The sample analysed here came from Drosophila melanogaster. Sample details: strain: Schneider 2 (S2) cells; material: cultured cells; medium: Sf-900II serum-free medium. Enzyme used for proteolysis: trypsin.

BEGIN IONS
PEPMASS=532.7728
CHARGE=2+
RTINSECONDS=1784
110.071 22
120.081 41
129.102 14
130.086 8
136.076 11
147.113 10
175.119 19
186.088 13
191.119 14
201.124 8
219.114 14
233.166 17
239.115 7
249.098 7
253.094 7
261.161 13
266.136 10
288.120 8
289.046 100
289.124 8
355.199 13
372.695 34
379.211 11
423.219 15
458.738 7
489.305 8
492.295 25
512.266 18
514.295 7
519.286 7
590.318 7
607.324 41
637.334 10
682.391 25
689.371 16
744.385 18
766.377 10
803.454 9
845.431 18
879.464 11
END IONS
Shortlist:
  FATHDIFGR via the M+1 peak [0.90]
  GQLEFVTDR [0.05]
The fragments do not clearly separate these candidates.
Molecular formula: C49H70N14O13; Calculated mass: 1062.5247 Da; Backbone bonds with an ion: 7 of 8; Residues whose order the peaks leave open: F7-G8
Ion assignments under the best match: y1 at 175.119; y3 at 379.211; y4 at 492.295; y5 at 607.324; y6 at 744.385; y6++ at 372.695; y7 at 845.431; y7++ at 423.219; y8++ at 458.738; b2 at 219.114; a2 at 191.119; internal-IF-CO at 233.166; internal-TH at 239.115; internal-HD at 253.094; internal-IF at 261.161; H immonium at 110.071; F immonium at 120.081